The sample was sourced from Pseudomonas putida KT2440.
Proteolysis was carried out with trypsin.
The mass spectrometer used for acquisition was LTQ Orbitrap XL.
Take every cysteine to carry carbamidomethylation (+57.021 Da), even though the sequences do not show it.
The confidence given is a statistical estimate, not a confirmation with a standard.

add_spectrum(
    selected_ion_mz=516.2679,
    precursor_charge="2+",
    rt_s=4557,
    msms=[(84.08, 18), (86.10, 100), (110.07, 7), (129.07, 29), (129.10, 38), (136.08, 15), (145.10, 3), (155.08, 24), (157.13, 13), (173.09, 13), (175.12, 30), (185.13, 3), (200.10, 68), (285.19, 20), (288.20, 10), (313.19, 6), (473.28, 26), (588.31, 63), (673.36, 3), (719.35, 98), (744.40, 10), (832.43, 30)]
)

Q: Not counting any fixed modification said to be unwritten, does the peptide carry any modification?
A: No, there is none to report.

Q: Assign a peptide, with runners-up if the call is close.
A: AGALMDQAVR
Reliability: 99%

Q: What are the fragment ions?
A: 175.12 -> y1; 473.28 -> y4; 588.31 -> y5; 719.35 -> y6; 832.43 -> y7; 129.07 -> b2; 200.10 -> b3; 313.19 -> b4; 285.19 -> a4; 157.13 -> int(AL-CO); 185.13 -> int(AL); 86.10 -> immonium L/I